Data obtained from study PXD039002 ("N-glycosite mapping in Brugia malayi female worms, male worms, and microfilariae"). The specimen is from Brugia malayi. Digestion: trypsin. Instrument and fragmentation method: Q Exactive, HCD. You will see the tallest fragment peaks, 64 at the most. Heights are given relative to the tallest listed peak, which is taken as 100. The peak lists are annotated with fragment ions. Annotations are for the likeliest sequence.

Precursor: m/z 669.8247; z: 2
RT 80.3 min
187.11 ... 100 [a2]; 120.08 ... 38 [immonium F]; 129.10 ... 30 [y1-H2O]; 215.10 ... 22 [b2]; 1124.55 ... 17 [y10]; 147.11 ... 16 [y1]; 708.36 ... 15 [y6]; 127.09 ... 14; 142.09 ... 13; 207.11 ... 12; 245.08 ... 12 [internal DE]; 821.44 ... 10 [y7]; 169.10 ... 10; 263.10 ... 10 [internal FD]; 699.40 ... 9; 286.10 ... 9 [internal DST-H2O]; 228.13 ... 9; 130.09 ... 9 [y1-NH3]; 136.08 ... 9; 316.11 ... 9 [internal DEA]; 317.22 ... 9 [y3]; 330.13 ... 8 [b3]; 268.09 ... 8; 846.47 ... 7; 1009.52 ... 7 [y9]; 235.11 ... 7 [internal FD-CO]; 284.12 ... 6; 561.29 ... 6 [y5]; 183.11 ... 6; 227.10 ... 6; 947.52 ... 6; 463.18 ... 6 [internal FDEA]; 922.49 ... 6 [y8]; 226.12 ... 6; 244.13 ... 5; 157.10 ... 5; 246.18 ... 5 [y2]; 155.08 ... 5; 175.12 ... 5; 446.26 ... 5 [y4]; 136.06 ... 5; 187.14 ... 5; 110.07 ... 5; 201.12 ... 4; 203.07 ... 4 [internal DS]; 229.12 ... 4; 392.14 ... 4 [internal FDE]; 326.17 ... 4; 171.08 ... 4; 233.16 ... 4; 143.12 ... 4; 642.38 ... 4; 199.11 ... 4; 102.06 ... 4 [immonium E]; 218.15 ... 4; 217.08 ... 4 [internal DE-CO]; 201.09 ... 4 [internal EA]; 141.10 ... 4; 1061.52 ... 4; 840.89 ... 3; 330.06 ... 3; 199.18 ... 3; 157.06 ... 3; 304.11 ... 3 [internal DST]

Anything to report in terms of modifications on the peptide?
Modifications to report: none.

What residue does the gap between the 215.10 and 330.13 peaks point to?
Gap of 115.03 observed, consistent with residue mass 115.03 for aspartate (D).

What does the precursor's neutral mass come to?
1337.635 Da, calculated as (m/z − 1.00728) × 2.

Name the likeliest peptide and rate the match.
#1 DVDSTLFDEAVK | 99%